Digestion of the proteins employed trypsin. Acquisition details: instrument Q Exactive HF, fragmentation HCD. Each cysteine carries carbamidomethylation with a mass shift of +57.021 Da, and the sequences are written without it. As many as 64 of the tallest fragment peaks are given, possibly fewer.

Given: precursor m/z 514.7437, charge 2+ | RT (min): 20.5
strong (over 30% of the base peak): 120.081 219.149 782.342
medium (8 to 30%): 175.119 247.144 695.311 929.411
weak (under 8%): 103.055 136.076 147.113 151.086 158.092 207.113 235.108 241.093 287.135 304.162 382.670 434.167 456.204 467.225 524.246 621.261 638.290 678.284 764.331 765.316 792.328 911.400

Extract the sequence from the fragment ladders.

The precursor has m/z 514.7437 and charge 2+, which gives a neutral mass of 1027.473 Da.

The y-ion series, read from the C-terminus, with a start of 19.018 (water plus a proton):
y1 175.119: +156.101 = R
y2 304.162: +129.043 = E
y3 467.225: +163.063 = Y
y4 524.246: +57.021 = G
y5 638.290: +114.044 = N
y6 695.311: +57.021 = G
y7 782.342: +87.031 = S
y8 929.411: +147.069 = F
Between the last y ion and the whole peptide (MH+): 99.07 = V

The spectrum matches VFSGNGYER, whose calculated mass is 1027.472 Da.

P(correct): 0.99
Fragment annotation: 120.08 imm F, 136.08 imm Y, 158.09 y1-NH3, 175.12 y1, 207.11 FS-CO internal, 219.15 a2, 235.11 FS internal, 247.14 b2, 287.14 y2-NH3, 304.16 y2, 382.67 y7-H2O(2+), 456.20 y8-H2O(2+), 467.23 y3, 524.25 y4, 621.26 y5-NH3, 638.29 y5, 678.28 y6-NH3, 695.31 y6, 764.33 y7-H2O, 765.32 y7-NH3, 782.34 y7, 911.40 y8-H2O, 929.41 y8